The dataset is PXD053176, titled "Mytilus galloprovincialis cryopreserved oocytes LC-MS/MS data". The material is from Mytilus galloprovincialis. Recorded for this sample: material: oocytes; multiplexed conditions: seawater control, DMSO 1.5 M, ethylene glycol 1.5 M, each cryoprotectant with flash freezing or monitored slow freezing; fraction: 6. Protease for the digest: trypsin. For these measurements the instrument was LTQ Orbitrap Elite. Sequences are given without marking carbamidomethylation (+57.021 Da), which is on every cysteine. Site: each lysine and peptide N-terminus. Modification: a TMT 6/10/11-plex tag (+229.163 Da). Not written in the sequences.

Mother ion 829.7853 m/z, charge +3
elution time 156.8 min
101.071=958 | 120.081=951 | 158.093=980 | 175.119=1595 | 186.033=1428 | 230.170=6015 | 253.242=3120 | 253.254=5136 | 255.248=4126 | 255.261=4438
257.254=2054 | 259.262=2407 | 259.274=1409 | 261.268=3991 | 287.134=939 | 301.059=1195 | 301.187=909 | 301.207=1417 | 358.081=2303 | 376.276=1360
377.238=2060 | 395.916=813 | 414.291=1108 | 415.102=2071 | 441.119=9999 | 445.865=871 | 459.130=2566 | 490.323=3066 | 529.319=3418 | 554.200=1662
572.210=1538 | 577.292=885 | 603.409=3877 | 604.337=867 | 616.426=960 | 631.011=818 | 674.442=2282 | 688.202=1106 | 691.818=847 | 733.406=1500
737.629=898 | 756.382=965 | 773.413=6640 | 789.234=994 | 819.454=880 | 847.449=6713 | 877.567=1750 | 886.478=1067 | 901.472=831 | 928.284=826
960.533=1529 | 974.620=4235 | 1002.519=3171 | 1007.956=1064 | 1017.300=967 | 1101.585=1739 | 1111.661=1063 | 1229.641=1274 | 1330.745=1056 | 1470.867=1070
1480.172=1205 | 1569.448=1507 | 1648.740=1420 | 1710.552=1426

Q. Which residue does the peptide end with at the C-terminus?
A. The residue is arginine (R).

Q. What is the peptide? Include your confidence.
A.
1. ALDFGNLQGLQVTQPVSSVQ[Deamidated]R, 99%

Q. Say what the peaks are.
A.
y1+	175.119
y5+	577.292
y7+	773.413
y8+	901.472
y9+	1002.519
y10+	1101.585
y11+	1229.641
b1+	301.207
b2+	414.291
b3+	529.319
b5+	733.406
b6+	847.449
b7+	960.533
y1-NH3+	158.093
y2-NH3+	287.134
y7-NH3+	756.382
a6+	819.454
imm Q	101.071
imm F	120.081
whole tag	230.170

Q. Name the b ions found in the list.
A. b1, b2, b3, b5, b6 and b7.

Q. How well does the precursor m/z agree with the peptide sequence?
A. Error +0.4 ppm vs. calculated m/z 829.7850.

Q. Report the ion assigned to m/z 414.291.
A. m/z 414.291, ion b2+, the first 2 residues (AL), charge 1+.

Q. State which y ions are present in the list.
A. y1, y5, y7, y8, y9, y10 and y11.